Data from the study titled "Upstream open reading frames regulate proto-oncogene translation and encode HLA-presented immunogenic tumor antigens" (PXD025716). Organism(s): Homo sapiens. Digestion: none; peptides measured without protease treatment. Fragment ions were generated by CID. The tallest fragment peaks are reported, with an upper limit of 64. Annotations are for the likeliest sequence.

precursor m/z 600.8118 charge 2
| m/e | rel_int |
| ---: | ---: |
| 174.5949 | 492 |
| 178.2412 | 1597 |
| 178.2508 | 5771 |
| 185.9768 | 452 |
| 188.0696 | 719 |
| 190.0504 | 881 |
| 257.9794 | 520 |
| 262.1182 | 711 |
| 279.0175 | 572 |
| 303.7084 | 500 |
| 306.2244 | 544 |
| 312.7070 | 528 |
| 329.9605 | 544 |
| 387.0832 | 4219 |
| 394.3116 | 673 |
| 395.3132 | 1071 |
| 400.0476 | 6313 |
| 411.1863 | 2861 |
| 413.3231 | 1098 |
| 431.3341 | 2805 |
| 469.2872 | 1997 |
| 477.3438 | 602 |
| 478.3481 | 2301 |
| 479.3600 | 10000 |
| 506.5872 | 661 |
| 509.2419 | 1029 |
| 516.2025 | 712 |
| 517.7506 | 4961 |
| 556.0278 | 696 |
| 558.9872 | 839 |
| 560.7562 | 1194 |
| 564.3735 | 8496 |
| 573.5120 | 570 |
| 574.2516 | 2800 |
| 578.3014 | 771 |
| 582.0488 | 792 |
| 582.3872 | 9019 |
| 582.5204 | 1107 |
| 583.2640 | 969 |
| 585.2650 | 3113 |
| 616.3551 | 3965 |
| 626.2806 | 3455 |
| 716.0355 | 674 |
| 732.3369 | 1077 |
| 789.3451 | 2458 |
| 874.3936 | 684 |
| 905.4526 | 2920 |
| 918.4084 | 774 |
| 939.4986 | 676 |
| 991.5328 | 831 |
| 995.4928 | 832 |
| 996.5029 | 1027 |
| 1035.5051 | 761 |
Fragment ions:
616.3551,b5
585.2650,y5
469.2872,b4
732.3369,y6
262.1182,y2
939.4986,b8
Top hit: RALQFPPEGW (90%)
Modifications: none
Formula: C57H81N15O14
Theoretical neutral mass: 1199.6087 Da
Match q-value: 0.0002
Taxon: Homo sapiens
Observed mass: 1199.609 Da
Residues the ladder does not order: R1-Q4, P6-E8, G9-W10